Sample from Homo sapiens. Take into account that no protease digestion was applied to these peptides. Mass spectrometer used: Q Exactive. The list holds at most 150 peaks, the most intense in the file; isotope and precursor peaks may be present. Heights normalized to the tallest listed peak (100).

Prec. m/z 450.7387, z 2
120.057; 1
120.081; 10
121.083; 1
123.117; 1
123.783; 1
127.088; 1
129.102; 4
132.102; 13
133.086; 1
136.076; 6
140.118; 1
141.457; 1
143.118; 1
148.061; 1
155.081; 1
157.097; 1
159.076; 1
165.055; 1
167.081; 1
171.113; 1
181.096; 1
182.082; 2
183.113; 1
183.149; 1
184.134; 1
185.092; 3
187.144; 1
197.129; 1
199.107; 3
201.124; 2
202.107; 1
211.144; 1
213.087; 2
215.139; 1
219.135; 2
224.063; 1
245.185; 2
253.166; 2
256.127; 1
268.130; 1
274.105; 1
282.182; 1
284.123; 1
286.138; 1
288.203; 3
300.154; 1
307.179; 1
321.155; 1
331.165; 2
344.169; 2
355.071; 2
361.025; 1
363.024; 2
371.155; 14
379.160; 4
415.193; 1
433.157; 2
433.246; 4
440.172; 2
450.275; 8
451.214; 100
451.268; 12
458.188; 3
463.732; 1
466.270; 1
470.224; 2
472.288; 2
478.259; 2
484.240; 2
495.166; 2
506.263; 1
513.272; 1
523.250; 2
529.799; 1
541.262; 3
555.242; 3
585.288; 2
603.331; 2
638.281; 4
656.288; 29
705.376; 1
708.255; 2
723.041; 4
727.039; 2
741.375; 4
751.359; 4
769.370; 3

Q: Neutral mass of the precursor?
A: It is 899.463 Da, since (m/z − 1.00728) × 2 gives that value.

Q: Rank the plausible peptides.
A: TPSPSADLL, probability 0.99

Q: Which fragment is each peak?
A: 132.10 -> y1 | 171.11 -> a2 | 181.10 -> b2-H2O | 199.11 -> b2 | 245.19 -> y2 | 256.13 -> PSA internal | 268.13 -> b3-H2O | 274.11 -> SAD internal | 286.14 -> b3 | 300.15 -> ADL internal | 371.16 -> PSAD internal | 470.22 -> b5 | 484.24 -> PSADL internal | 523.25 -> b6-H2O | 541.26 -> b6 | 555.24 -> PSPSAD internal | 638.28 -> b7-H2O | 656.29 -> b7 | 741.38 -> a8 | 751.36 -> b8-H2O | 769.37 -> b8

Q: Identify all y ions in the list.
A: y1 and y2.